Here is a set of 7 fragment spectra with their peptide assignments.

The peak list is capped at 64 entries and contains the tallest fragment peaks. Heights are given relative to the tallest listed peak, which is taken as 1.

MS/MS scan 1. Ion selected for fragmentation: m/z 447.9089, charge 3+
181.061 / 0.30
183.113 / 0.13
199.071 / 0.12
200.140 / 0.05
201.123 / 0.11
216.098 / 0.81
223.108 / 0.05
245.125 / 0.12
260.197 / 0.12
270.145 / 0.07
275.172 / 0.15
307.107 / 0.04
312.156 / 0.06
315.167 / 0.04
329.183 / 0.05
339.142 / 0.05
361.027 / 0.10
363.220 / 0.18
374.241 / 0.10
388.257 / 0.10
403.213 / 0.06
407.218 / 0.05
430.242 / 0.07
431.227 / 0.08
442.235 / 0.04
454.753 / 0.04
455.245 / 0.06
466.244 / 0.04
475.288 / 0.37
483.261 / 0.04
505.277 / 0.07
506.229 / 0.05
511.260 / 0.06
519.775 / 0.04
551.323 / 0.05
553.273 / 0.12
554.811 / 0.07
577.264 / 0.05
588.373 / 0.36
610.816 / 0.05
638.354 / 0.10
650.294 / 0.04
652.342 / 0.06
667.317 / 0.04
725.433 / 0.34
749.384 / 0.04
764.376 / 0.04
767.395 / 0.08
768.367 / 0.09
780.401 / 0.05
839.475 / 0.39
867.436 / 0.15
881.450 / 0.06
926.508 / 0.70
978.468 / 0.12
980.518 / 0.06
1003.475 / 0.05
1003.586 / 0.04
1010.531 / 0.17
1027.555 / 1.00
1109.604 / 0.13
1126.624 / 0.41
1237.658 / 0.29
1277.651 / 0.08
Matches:
- SQVTSNHLTNLK - confident
Bond coverage: 9 of 11
Organism: Saccharomyces cerevisiae
Marked peaks: [(183.113, "internal VT-H2O"), (199.071, "b2-NH3"), (201.123, "internal VT"), (216.098, "b2"), (260.197, "y2"), (315.167, "b3"), (329.183, "internal QVT"), (339.142, "internal SNH"), (363.220, "y6++"), (374.241, "y3"), (442.235, "precursor-NH3+++"), (454.753, "y8-H2O++"), (455.245, "y8-NH3++"), (466.244, "internal NHLT"), (475.288, "y4"), (505.277, "y9-H2O++"), (554.811, "y10-H2O++"), (588.373, "y5"), (725.433, "y6"), (839.475, "y7"), (867.436, "b8"), (926.508, "y8"), (1010.531, "y9-NH3"), (1027.555, "y9"), (1109.604, "y10-NH3"), (1126.624, "y10"), (1237.658, "y11-NH3")]

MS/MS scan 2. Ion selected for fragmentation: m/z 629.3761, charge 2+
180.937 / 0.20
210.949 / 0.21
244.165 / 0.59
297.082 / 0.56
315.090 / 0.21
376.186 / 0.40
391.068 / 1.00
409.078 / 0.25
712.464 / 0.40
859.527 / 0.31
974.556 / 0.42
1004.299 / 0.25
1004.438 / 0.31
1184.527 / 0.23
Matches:
- GILDFLLELPK - probable
Bond coverage: 4 of 10
Organism: Saccharomyces cerevisiae
Marked peaks: [(244.165, "y2"), (376.186, "internal LDF"), (712.464, "y6"), (859.527, "y7"), (974.556, "y8")]

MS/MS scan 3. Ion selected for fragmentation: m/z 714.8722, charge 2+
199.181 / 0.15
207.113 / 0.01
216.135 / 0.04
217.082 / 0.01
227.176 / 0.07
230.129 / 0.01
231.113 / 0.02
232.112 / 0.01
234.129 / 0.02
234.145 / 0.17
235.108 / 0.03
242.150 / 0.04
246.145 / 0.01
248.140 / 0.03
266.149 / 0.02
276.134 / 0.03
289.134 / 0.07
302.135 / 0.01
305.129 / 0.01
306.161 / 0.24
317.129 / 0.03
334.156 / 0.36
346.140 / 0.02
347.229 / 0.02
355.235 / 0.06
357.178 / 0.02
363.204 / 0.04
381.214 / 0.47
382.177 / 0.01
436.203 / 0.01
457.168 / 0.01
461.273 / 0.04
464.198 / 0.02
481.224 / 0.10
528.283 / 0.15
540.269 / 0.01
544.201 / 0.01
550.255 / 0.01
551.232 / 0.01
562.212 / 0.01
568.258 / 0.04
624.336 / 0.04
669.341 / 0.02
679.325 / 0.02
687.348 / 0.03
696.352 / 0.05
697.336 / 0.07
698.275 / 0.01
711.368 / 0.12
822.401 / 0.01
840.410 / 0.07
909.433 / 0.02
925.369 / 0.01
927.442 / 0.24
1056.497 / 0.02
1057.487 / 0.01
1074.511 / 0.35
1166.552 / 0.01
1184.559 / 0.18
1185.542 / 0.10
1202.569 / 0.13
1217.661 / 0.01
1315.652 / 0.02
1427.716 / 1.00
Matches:
- LLQFSESYNSIK - confident
Bond coverage: 9 of 11
Organism: Saccharomyces cerevisiae
Marked peaks: [(199.181, "a2"), (227.176, "b2"), (347.229, "y3"), (355.235, "b3"), (461.273, "y4"), (624.336, "y5"), (711.368, "y6"), (822.401, "y7-H2O"), (840.410, "y7"), (909.433, "y8-H2O"), (927.442, "y8"), (1056.497, "y9-H2O"), (1057.487, "y9-NH3"), (1074.511, "y9"), (1184.559, "y10-H2O"), (1185.542, "y10-NH3"), (1202.569, "y10"), (1315.652, "y11")]

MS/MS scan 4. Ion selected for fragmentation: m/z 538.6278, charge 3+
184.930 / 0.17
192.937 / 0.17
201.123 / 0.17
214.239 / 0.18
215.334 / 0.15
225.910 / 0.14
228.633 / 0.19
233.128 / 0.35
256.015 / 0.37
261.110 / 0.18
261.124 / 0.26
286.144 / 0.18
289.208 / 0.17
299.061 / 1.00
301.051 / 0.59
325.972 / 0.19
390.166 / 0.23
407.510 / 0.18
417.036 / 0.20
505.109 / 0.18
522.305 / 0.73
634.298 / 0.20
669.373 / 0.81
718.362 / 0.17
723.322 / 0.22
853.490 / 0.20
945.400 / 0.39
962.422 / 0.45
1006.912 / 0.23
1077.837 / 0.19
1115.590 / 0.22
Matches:
- ALNSLFDALFTFVR - probable
Bond coverage: 4 of 13
Organism: Saccharomyces cerevisiae
Marked peaks: [(522.305, "y4"), (669.373, "y5"), (853.490, "y7"), (1115.590, "y9")]

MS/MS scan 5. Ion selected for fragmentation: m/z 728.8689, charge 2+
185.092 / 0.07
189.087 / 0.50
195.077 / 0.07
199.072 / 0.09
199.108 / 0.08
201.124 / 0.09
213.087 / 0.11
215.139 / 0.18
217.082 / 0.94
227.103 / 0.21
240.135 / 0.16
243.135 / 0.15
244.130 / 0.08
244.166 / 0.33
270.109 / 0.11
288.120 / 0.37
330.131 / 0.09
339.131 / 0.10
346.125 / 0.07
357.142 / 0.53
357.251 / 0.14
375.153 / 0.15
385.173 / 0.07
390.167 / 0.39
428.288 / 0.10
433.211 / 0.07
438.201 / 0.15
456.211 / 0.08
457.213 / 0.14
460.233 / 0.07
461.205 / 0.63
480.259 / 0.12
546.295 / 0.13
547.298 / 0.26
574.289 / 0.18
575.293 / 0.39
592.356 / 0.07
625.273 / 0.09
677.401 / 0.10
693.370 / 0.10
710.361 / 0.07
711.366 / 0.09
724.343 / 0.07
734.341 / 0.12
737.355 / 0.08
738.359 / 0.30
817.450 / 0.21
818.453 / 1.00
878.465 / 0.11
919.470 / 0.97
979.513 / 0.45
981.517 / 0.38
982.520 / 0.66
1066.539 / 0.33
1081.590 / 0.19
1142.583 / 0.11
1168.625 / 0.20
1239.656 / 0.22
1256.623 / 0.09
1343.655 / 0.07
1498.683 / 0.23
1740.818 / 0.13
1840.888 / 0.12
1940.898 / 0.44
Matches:
- LSNYTQDLDFIK - probable
Bond coverage: 5 of 11
Organism: Saccharomyces cerevisiae
Marked peaks: [(201.124, "b2"), (461.205, "b4-NH3"), (878.465, "y7"), (979.513, "y8"), (1142.583, "y9"), (1256.623, "y10"), (1343.655, "y11")]

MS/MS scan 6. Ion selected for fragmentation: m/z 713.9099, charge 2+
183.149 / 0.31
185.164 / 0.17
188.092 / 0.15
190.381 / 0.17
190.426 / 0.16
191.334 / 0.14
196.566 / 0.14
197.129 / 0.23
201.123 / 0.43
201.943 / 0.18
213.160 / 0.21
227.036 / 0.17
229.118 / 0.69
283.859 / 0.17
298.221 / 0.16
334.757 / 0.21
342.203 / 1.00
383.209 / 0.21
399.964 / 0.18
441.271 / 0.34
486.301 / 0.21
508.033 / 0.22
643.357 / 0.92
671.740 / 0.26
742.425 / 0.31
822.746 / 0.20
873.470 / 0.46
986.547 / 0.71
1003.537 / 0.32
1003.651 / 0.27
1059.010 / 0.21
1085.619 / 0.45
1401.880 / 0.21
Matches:
- DLLVLMVPWVNK - confident
Bond coverage: 6 of 11
Organism: Saccharomyces cerevisiae
Marked peaks: [(185.164, "internal LV-CO"), (197.129, "internal VP"), (201.123, "a2"), (213.160, "internal LV"), (229.118, "b2"), (342.203, "b3"), (383.209, "internal VPW"), (441.271, "b4"), (643.357, "y5"), (742.425, "y6"), (873.470, "y7"), (986.547, "y8"), (1085.619, "y9")]

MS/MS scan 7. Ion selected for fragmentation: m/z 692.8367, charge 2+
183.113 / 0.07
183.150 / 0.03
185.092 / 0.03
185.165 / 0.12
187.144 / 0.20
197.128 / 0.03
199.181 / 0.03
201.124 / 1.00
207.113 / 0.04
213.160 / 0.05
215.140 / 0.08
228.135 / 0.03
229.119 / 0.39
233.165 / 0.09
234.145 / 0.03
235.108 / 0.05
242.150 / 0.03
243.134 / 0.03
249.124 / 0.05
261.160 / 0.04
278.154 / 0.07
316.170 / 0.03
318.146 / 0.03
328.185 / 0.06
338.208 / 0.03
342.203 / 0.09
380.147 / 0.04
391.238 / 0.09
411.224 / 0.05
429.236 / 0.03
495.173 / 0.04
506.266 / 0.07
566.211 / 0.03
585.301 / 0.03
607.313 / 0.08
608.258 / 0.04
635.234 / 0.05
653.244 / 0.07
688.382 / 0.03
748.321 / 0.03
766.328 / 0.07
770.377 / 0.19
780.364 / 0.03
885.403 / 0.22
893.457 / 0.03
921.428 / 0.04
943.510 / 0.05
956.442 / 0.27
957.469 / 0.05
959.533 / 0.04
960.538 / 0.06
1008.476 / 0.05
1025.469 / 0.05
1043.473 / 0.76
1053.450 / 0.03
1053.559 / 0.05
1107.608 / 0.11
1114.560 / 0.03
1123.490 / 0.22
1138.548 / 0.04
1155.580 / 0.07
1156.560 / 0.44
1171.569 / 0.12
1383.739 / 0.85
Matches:
- DILSADYTDIMK - confident
Bond coverage: 9 of 11
Marked peaks: [(201.124, "a2"), (229.119, "b2"), (278.154, "y2"), (342.203, "b3"), (380.147, "internal DYT"), (391.238, "y3"), (411.224, "b4-H2O"), (429.236, "b4"), (495.173, "internal DYTD"), (506.266, "y4"), (607.313, "y5"), (770.377, "y6"), (885.403, "y7"), (956.442, "y8"), (1025.469, "y9-H2O"), (1043.473, "y9"), (1138.548, "y10-H2O"), (1156.560, "y10")]

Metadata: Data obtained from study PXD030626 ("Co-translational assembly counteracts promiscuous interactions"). Origin (species): Saccharomyces cerevisiae. The study asks whether structural motifs in yeast nucleoporins drive co-translational assembly of nuclear pore subcomplexes. Quantitative mass spectrometry of StrepII-tagged Nsp1 pull-downs compared complex composition between Nup57 wild-type and Nup57 mutant strains (alpha-beta domain deletion and CCS1 chimeras with Nup82). The sample was digested using trypsin. Mass spectrometer used: Orbitrap Fusion Lumos. Fragment peaks have been charge-reduced to 1+ wherever their charge could be determined.